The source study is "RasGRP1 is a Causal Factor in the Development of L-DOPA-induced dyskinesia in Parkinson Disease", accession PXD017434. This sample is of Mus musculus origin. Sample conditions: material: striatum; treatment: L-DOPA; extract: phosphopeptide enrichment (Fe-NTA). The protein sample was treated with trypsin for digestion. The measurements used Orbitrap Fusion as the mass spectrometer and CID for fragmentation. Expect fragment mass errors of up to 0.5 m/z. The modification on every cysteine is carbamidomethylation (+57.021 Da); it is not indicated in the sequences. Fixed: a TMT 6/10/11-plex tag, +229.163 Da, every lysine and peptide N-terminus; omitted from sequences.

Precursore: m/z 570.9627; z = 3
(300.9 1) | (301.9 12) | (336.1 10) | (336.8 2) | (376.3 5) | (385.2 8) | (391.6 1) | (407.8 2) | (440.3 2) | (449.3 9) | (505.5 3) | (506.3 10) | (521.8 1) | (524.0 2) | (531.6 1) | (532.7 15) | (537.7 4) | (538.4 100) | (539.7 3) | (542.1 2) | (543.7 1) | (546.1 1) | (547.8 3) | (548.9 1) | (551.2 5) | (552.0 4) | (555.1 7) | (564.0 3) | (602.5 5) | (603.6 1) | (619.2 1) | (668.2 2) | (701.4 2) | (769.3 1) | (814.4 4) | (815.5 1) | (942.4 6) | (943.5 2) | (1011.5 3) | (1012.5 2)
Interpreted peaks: 376.3 is y1, 505.5 is y2, 602.5 is y3, 301.9 is y3++, 385.2 is y4++, 449.3 is y5++, 701.4 is b4, 814.4 is b5, 942.4 is b6, 336.1 is y4-H3PO4++, 1011.5 is b7-H3PO4, 538.4 is precursor-H3PO4+++, 603.6 is y3 13C, 815.5 is b5 13C, 943.5 is b6 13C, 1012.5 is b7-H3PO4 13C
Top candidate: LNDELQS[Phospho]PEK
Assignment confidence: high
Mods: phosphorylation on S7
Calculated monoisotopic mass: 1709.8643 Da
Error: +1.2 ppm
Bonds covered: 6 of 9
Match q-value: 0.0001
From protein: 480-kDa ankyrinG (Ank3, W6PPR4)
Protein positions: 2592-2601
Observed mass: 1709.866 Da